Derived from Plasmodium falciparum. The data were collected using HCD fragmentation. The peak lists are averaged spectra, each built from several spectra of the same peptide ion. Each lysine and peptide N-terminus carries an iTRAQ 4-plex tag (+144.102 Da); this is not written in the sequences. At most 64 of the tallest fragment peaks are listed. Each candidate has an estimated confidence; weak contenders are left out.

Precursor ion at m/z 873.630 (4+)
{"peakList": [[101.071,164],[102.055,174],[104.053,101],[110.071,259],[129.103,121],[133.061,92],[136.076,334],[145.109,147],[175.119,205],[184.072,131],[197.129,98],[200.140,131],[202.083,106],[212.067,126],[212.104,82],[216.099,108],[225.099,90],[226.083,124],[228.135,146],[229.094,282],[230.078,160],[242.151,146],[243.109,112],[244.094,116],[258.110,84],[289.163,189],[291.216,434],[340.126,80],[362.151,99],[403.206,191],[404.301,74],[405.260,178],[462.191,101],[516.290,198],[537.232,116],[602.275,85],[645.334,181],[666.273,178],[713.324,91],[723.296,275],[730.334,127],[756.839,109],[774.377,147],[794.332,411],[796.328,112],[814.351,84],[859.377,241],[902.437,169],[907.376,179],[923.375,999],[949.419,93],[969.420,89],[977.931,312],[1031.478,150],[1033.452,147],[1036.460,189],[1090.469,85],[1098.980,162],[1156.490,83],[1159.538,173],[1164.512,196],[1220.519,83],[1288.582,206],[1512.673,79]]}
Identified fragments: 175.119 -> y1, 289.163 -> y2, 403.206 -> y3, 516.290 -> y4, 645.334 -> y5, 774.377 -> y6, 902.437 -> y7, 1031.478 -> y8, 1159.538 -> y9, 1288.582 -> y10, 713.324 -> y11++, 1512.673 -> y12, 756.839 -> y12++, 814.351 -> y13++, 949.419 -> y16++, 977.931 -> y17++, 1098.980 -> y19++, 537.232 -> b3, 666.273 -> b4, 723.296 -> b5, 794.332 -> b6, 923.375 -> b7, 1036.460 -> b8, 1164.512 -> b9, 969.420 -> y17-NH3++, 1033.452 -> y18-NH3++, 1090.469 -> y19-NH3++, 602.275 -> b4-CH4SO, 730.334 -> b6-CH4SO, 859.377 -> b7-CH4SO, 200.140 -> IN-CO internal, 216.099 -> NE-CO internal, 225.099 -> SH internal, 226.083 -> NE-H2O internal, 228.135 -> IN internal, 229.094 -> NN internal, 242.151 -> IQ internal, 243.109 -> NQ internal, 244.094 -> NE internal, 258.110 -> EQ internal, 340.126 -> DSH internal, 101.071 -> immonium Q, 102.055 -> immonium E, 104.053 -> immonium M, 110.071 -> immonium H, 145.109 -> whole tag
First choice: MM[Oxidation]NEGAEIQMNQGGNVDSHEQEQEEINNR
Match confidence: 0.65
Lower-ranked matches: M[Oxidation]MNEGAEIQMNQGGNVDSHEQEQEEINNR (prob. 0.35)